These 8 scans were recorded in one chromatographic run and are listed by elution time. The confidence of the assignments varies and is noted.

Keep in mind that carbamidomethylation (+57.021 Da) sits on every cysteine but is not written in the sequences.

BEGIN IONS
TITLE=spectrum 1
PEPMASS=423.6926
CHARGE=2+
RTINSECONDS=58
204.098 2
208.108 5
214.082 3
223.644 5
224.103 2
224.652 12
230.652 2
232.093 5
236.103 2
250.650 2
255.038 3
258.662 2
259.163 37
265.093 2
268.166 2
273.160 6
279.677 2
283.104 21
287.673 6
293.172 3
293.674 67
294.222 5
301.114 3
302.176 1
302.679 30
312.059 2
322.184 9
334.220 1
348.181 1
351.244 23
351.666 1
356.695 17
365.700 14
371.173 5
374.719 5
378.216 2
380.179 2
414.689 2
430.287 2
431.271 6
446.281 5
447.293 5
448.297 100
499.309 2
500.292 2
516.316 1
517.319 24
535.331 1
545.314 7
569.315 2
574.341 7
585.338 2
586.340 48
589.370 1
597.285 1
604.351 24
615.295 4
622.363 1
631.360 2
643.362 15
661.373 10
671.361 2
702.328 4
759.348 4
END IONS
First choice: SGSS[Phospho]PGLR[Label:13C(6)]
ID confidence: very high
Molecular formula: C24[13C]6H54N11O15P
Peak assignments: 294.22 is y(2) | 351.24 is y(3) | 448.30 is y(4) | 224.65 is y(4)^2+ | 615.30 is y(5) | 702.33 is y(6) | 351.67 is y(6)^2+ | 759.35 is y(7) | 380.18 is y(7)^2+ | 232.09 is b(3) | 334.22 is y(3)-17 | 430.29 is y(4)-18 | 431.27 is y(4)-17 | 517.32 is y(5)-98 | 597.29 is y(5)-18 | 259.16 is y(5)-98^2+ | 604.35 is y(6)-98 | 302.68 is y(6)-98^2+ | 661.37 is y(7)-98 | 371.17 is y(7)-18^2+ | 214.08 is b(3)-18 | 301.11 is b(4)-98 | 204.10 is a(3) | 414.69 is prec-18^2+ | 255.04 is internal-SS[Phospho] | 268.17 is internal-PGL | 312.06 is internal-GSS[Phospho]

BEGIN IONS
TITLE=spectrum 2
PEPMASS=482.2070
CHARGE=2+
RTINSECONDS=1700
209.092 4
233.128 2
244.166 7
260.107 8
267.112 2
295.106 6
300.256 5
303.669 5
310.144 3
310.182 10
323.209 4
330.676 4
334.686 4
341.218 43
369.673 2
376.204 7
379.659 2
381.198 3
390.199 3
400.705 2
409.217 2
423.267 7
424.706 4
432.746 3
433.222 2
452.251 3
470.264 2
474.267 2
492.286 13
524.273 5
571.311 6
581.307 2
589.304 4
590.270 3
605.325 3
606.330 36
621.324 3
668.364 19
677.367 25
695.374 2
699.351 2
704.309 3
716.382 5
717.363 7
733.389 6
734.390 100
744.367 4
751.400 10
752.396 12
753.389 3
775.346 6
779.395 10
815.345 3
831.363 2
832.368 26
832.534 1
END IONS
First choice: MGANS[Phospho]LER[Label:13C(6)]
ID confidence: very high
Molecular formula: C28[13C]6H61N12O16PS
Peak assignments: 310.18 is y(2) | 423.27 is y(3) | 590.27 is y(4) | 704.31 is y(5) | 775.35 is y(6) | 832.37 is y(7) | 260.11 is b(3) | 492.29 is y(4)-98 | 606.33 is y(5)-98 | 303.67 is y(5)-98^2+ | 677.37 is y(6)-98 | 379.66 is y(6)-17^2+ | 734.39 is y(7)-98 | 815.35 is y(7)-17 | 433.22 is prec-98^2+

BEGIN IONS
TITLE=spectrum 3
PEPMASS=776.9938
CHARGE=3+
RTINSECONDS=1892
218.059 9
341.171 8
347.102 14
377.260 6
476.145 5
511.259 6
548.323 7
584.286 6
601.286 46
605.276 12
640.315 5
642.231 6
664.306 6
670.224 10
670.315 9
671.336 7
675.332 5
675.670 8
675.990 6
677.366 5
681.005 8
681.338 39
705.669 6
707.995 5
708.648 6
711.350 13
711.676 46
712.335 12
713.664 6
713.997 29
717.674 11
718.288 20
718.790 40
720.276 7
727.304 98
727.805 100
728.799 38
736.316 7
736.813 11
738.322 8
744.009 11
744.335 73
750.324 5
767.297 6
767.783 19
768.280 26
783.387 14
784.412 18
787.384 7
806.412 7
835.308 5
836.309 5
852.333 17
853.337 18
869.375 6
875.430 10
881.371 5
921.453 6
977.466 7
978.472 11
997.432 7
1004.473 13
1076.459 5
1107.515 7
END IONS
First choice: R[Label:13C(6)]GFEGSCS[Phospho]QK[Label:2H(4)]ES[Phospho]EEGNPVR[Label:13C(6)]
ID confidence: moderate
Next best: R[Label:13C(6)]GFEGS[Phospho]CSQK[Label:2H(4)]ES[Phospho]EEGNPVR[Label:13C(6)] (very low)
Positional isomers that this scan does not fully resolve.
Peak assignments for the first candidate: 377.26 is y(3) | 548.32 is y(5) | 677.37 is y(6) | 806.41 is y(7) | 640.32 is b(6) | 875.43 is y(8)-98 | 1004.47 is y(9)-98 | 869.38 is b(8)-98 | 997.43 is b(9)-98 | 744.34 is prec-98^3+

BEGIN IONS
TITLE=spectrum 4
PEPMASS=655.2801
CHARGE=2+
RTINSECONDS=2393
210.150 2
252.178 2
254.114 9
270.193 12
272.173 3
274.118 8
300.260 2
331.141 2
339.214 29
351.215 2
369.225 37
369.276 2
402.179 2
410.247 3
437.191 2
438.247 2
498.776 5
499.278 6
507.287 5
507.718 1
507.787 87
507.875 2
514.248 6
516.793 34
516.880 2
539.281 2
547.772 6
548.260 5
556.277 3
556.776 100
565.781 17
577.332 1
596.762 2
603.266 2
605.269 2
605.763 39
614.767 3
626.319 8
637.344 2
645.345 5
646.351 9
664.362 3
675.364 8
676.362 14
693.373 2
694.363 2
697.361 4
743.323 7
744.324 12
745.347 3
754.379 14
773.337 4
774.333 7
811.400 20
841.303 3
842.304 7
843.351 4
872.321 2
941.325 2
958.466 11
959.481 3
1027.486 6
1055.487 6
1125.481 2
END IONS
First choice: SPS[Phospho]FGGASEASAR[Label:13C(6)]
ID confidence: high
Next best: S[Phospho]PSFGGASEASAR[Label:13C(6)] (very low)
Positional isomers that this scan does not fully resolve.
Molecular formula: C44[13C]6H79N16O23P
Peak assignments for the first candidate: 252.18 is y(2) | 339.21 is y(3) | 410.25 is y(4) | 539.28 is y(5) | 626.32 is y(6) | 697.36 is y(7) | 754.38 is y(8) | 811.40 is y(9) | 958.47 is y(10) | 1125.48 is y(11) | 1027.49 is y(11)-98 | 514.25 is y(11)-98^2+ | 254.11 is b(3)-98

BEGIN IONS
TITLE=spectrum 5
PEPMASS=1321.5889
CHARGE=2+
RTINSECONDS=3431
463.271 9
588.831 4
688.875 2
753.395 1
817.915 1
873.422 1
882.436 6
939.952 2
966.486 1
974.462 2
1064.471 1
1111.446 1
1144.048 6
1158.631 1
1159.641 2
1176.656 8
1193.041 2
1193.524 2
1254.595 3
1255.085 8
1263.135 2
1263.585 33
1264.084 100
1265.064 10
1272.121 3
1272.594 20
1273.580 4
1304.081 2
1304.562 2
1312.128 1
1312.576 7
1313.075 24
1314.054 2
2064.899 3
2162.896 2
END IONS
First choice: QEPIES[Phospho]DEEEAEPPR[Label:13C(6)]EVEPGQR[Label:13C(6)]
ID confidence: high
Molecular formula: C93[13C]12H165N30O47P
Peak assignments: 463.27 is y(4) | 1176.66 is y(10) | 688.88 is y(12)^2+ | 753.40 is y(13)^2+ | 817.92 is y(14)^2+ | 882.44 is y(15)^2+ | 939.95 is y(16)^2+ | 1193.04 is y(20)^2+ | 974.46 is y(17)-98^2+ | 1144.05 is y(20)-98^2+ | 2162.90 is b(18)-17 | 1272.59 is prec-98^2+ | 1312.58 is prec-18^2+ | 1313.08 is prec-17^2+

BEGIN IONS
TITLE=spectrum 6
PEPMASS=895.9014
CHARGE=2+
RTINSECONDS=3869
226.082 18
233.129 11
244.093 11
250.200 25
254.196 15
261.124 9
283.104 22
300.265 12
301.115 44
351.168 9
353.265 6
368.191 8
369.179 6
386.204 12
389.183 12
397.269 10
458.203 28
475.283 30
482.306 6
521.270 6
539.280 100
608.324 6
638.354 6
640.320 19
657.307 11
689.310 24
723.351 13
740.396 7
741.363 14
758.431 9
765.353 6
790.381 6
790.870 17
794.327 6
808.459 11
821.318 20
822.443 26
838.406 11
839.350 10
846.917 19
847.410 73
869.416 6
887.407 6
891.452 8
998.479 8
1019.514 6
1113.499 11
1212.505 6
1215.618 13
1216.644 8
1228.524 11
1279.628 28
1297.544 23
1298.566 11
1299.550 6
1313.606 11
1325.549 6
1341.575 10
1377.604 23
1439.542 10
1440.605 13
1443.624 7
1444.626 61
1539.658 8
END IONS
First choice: ENGLPYQS[Phospho]PSVPGSM[Oxidation]K[Label:2H(4)]
ID confidence: very high
Molecular formula: C73H112[2H]4N19O29PS
Peak assignments: 539.28 is y(5) | 638.35 is y(6) | 822.44 is y(8) | 1377.60 is y(12) | 689.31 is y(12)^2+ | 244.09 is b(2) | 301.12 is b(3) | 475.28 is y(5)-64 | 521.27 is y(5)-18 | 891.45 is y(9)-98 | 1019.51 is y(10)-98 | 1279.63 is y(12)-98 | 1313.61 is y(12)-64 | 640.32 is y(12)-98^2+ | 657.31 is y(12)-64^2+ | 765.35 is y(14)-18^2+ | 226.08 is b(2)-18 | 283.10 is b(3)-18 | 846.92 is prec-98^2+ | 389.18 is internal-PYQ

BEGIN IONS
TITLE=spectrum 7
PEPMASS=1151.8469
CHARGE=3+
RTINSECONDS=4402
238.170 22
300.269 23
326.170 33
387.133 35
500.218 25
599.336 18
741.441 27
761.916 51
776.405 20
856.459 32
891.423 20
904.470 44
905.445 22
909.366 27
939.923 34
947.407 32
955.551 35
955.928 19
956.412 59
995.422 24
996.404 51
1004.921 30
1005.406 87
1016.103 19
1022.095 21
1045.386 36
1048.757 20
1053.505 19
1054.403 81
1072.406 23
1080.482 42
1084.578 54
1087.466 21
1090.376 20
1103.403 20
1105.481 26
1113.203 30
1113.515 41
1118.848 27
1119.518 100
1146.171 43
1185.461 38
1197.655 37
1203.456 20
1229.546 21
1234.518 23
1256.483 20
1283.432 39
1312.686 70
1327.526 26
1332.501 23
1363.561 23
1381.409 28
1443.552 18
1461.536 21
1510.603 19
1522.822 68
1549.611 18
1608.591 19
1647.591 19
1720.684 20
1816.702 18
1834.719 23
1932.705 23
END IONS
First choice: ER[Label:13C(6)]EES[Phospho]EDELEEANGNNPIDIEVDQNK[Label:2H(4)]ESK[Label:2H(4)]
ID confidence: high
Molecular formula: C129[13C]6H208[2H]8N39O64P
Peak assignments: 238.17 is y(2) | 741.44 is y(6) | 856.46 is y(7) | 1084.58 is y(9) | 1197.66 is y(10) | 599.34 is y(10)^2+ | 1312.69 is y(11) | 1522.82 is y(13) | 761.92 is y(13)^2+ | 904.47 is y(16)^2+ | 1090.38 is b(8) | 1203.46 is b(9) | 1332.50 is b(10) | 1461.54 is b(11) | 1105.48 is b(9)-98 | 1185.46 is b(9)-18 | 1234.52 is b(10)-98 | 1363.56 is b(11)-98 | 1443.55 is b(11)-18 | 1146.17 is prec-17^3+ | 326.17 is internal-PID

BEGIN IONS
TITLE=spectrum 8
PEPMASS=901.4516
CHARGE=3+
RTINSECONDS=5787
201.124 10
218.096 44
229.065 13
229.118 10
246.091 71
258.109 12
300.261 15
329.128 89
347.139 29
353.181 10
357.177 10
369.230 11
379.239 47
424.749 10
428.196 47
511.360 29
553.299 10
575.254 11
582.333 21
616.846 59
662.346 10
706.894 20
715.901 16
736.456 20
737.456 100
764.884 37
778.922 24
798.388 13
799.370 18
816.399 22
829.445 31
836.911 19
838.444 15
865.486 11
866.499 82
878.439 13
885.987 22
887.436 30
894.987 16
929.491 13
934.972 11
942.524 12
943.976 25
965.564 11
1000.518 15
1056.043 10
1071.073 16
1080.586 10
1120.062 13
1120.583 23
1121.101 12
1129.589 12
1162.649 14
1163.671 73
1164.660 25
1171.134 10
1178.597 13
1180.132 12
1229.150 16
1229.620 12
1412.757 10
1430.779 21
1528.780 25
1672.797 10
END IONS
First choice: NMTVEQLLTGSPTS[Phospho]PTVEPEK[Label:2H(4)]PTR[Label:13C(6)]
ID confidence: high
Molecular formula: C105[13C]6H183[2H]4N30O43PS
Peak assignments: 379.24 is y(3) | 511.36 is y(4) | 737.46 is y(6) | 369.23 is y(6)^2+ | 866.50 is y(7) | 965.56 is y(8) | 1163.67 is y(10) | 582.33 is y(10)^2+ | 1528.78 is y(13) | 764.88 is y(13)^2+ | 1672.80 is y(15) | 836.91 is y(15)^2+ | 887.44 is y(16)^2+ | 943.98 is y(17)^2+ | 1000.52 is y(18)^2+ | 1178.60 is y(21)^2+ | 246.09 is b(2) | 347.14 is b(3) | 575.25 is b(5) | 816.40 is b(7) | 424.75 is y(7)-18^2+ | 616.85 is y(11)-98^2+ | 1430.78 is y(13)-98 | 715.90 is y(13)-98^2+ | 838.44 is y(16)-98^2+ | 878.44 is y(16)-18^2+ | 894.99 is y(17)-98^2+ | 934.97 is y(17)-18^2+ | 1056.04 is y(19)-17^2+ | 1120.06 is y(20)-18^2+ | 1180.13 is y(22)-98^2+ | 229.07 is b(2)-17 | 329.13 is b(3)-18 | 428.20 is b(4)-18 | 798.39 is b(7)-18 | 799.37 is b(7)-17 | 218.10 is a(2) | 201.12 is internal-TV | 229.12 is internal-VE | 258.11 is internal-EQ | 357.18 is internal-VEQ

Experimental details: Sample: Homo sapiens. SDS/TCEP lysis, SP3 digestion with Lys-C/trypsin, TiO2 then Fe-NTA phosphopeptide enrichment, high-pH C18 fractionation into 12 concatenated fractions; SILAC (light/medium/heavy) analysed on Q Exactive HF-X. Recorded for this sample: strain: Jurkat (CD22BBz CAR clone) co-incubated with NALM6; material: cells; time: 15 min co-incubation; extract: phosphopeptides (TiO2 and Fe-NTA enrichment); fraction: high pH fraction 5. Proteolysis was carried out with trypsin. Spectra were recorded on Q Exactive HF-X using HCD fragmentation.